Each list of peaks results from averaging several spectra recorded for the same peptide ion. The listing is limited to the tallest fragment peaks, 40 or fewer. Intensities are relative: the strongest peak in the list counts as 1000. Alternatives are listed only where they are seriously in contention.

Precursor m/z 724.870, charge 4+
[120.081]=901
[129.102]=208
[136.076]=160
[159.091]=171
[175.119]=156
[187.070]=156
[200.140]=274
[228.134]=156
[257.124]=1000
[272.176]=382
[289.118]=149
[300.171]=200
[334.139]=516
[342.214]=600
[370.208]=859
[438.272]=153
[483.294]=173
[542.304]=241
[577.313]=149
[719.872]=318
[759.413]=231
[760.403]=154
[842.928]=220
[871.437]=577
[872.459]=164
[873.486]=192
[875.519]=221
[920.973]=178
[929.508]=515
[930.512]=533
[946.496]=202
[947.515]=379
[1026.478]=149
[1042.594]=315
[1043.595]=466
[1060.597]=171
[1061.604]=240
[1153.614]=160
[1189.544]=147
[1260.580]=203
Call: WLFNASASQM(ox)EVLIHPQSVIHSMVR
Confidence in the match: low
Peaks accounted for: 120.081: imm(F); 159.091: imm(W); 175.119: y_1; 272.176: a_2; 300.171: b_2; 577.313: y_10²⁺; 946.496: y_16²⁺; 1153.614: y_10

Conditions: Sample organism: Escherichia coli. Fragmentation was done with HCD.